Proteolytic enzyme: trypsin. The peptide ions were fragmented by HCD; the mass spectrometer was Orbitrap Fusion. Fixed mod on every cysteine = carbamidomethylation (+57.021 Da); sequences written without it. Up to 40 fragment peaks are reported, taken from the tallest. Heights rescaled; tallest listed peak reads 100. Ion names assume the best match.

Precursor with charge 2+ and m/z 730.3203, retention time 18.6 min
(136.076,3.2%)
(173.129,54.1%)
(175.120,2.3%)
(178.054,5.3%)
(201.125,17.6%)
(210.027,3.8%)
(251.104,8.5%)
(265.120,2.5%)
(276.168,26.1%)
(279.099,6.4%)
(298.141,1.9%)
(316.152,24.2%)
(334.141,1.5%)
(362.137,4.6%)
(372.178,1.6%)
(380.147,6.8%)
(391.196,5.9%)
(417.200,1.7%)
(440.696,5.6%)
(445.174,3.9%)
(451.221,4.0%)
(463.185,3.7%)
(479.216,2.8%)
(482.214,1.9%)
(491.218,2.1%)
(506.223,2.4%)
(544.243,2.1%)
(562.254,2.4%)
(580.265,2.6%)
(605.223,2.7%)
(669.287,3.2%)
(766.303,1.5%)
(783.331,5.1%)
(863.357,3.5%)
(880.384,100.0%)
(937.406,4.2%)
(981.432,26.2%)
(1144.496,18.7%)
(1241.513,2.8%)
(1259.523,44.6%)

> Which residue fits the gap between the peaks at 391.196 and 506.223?
Observed difference: 115.027. Matching residue: aspartate (D). Residue mass: 115.027.

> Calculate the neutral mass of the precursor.
With 1.00728 as the proton mass, (m/z − 1.00728) × 2 = 1458.626 Da.

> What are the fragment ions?
880.38 is y7; 173.13 is a2; 1259.52 is y10; 981.43 is y8; 276.17 is y2; 316.15 is b3; 1144.50 is y9; 201.13 is b2; 251.10 is DY-CO internal; 380.15 is DYT internal; 279.10 is DY internal; 391.20 is y3; 440.70 is y7++; 783.33 is y6; 362.14 is DYT-H2O internal; 937.41 is b8-NH3; 451.22 is a4; 863.36 is y7-NH3; 669.29 is y5; 136.08 is Y immonium; 1241.51 is y10-H2O; 479.22 is b4; 605.22 is PNYDD internal; 580.27 is b5; 265.12 is YT internal; 562.25 is b5-H2O; 506.22 is y4; 175.12 is y1; 491.22 is y8++; 298.14 is b3-H2O; 482.21 is y8-H2O++; 766.30 is y6-NH3

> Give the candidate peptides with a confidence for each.
TVDYTPNYDDTR
Estimated confidence: 99%
Not ruled out: none in contention

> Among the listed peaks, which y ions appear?
y1, y2, y3, y4, y5, y6, y7, y8, y9 and y10.

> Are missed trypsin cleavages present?
It has none.

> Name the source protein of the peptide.
DNA topoisomerase (ATP-hydrolyzing) (gyrA_2, A0A2C9CEK9, Kuenenia stuttgartiensis), residues 142 to 153; number of other genes with the same peptide: 1.

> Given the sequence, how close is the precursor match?
Expected m/z 730.3204; deviation -0.2 ppm.